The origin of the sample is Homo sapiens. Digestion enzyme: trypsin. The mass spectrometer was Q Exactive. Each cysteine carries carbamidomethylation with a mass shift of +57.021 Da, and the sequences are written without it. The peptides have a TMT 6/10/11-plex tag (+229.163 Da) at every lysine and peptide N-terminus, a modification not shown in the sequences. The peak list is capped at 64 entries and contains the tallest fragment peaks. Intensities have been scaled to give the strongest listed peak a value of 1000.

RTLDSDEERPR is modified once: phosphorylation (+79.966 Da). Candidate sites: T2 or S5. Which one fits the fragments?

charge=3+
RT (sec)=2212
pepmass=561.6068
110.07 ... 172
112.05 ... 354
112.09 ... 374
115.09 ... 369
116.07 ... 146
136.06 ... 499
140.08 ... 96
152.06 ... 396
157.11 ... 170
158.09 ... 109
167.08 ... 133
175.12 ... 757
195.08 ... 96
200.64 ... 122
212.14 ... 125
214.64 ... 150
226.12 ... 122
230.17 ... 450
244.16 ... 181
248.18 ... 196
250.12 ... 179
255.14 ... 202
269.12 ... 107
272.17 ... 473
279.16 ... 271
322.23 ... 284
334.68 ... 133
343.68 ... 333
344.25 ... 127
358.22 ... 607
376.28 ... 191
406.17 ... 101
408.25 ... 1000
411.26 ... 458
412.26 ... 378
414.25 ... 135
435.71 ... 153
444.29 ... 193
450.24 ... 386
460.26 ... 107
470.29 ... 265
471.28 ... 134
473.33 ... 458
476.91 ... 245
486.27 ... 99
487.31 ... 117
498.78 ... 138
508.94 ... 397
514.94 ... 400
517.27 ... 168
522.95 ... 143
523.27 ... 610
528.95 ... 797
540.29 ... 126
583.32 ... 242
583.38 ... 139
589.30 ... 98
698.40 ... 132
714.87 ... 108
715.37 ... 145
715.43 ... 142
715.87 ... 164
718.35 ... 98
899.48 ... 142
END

Take b2^2 at 244.16, b4^2 at 358.22 and b4 at 715.43: this evidence fits S5 and not T2. site: S5 | peptide: RTLDS(+79.97)DEERPR.

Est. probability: 99%
Peak assignments:
175.12,y1
272.17,y2
214.64,y3^2
279.16,y4^2
343.68,y5^2
244.16,b2^2
715.43,b4
358.22,b4^2
157.11,y1-18
158.09,y1-17
255.14,y2-17
540.29,y4-17
334.68,y5-18^2
435.71,y7-98^2
470.29,b2-17
583.38,b3-17
698.40,b4-17
899.48,b6-98
450.24,b6-98^2
528.95,parent-98^3
112.09,imm(R-17)
230.17,cleaved tag